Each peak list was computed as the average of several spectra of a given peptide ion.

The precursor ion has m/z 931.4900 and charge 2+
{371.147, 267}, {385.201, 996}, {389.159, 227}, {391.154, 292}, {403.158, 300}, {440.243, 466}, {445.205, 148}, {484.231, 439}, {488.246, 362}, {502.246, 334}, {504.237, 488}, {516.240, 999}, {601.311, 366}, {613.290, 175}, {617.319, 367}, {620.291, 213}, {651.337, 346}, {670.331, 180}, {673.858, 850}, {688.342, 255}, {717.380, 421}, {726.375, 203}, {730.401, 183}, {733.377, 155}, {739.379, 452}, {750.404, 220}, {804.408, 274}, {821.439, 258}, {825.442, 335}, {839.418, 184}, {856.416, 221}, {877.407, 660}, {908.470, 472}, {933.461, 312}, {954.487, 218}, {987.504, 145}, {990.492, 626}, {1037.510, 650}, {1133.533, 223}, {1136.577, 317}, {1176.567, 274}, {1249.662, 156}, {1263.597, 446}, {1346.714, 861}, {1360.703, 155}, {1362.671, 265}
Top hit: ALAEMPLVESAVYEALR - firm
Mods: none
Matched intensity: 52%
Backbone bonds with an ion: 10 of 16
Residues whose order the peaks leave open: A1-L2, A3-E4, Y13-R17
Peak identities: 651.337 -> y5, 750.404 -> y6 +V, 821.439 -> y7 +A, 908.470 -> y8 +S, 1037.510 -> y9 +E, 1136.577 -> y10 +V, 1249.662 -> y11 +L, 1346.714 -> y12 +P, 673.858 -> y12++, 739.379 -> y13++ +M, 839.418 -> y15++ +AE, 385.201 -> b4, 516.240 -> b5 +M, 613.290 -> b6 +P, 726.375 -> b7 +L, 825.442 -> b8 +V, 954.487 -> b9 +E, 733.377 -> y6-NH3, 804.408 -> y7-NH3, 488.246 -> a5, 445.205 -> int. LAEM

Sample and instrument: The sample was sourced from Zea mays. Fragment ions were generated by CID.